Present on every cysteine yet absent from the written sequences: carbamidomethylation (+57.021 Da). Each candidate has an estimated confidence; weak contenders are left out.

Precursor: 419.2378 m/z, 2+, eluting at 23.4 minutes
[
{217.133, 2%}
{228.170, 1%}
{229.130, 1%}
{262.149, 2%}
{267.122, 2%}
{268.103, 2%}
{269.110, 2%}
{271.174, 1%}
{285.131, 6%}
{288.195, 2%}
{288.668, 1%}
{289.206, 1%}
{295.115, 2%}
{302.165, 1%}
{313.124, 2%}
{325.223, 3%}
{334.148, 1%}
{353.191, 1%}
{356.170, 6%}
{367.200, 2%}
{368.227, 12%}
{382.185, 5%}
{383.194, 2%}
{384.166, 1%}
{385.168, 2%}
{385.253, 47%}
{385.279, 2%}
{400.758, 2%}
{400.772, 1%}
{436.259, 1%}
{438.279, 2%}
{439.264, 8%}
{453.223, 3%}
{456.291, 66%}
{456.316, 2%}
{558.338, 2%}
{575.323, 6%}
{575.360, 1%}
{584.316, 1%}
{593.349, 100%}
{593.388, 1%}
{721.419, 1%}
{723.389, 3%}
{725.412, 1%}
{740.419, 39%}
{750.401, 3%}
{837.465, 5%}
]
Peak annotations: 217.133: a2, 271.174: y2-NH3, 285.131: int. FH, 288.668: y5-NH3²⁺, 356.170: int. FHA, 368.227: y3-NH3, 382.185: b3, 385.253: y3, 438.279: y4-H2O, 439.264: y4-NH3, 453.223: b4, 456.291: y4, 593.349: y5, 723.389: y6-NH3, 740.419: y6, 837.465: p
Best match: PFHAPLR
Confidence in the match: 0.98
Molecular formula: C40H60N12O8; Calculated mass: 836.4657 Da; Precursor error: -5.6 ppm; Matched intensity: 85%; Bond coverage: 4 of 6; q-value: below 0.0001; From protein: Probable glycine dehydrogenase (decarboxylating) subunit 2 (gcvPB, Q9A354); Residues: 492-498; Measured neutral mass: 836.461 Da; Peptide ends: one end was not made by the enzyme

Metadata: Organism: Caulobacter vibrioides NA1000. Experimental condition: strain: NA1000; medium: PYE. The proteins underwent trypsin digestion. The peptides were measured on timsTOF Pro.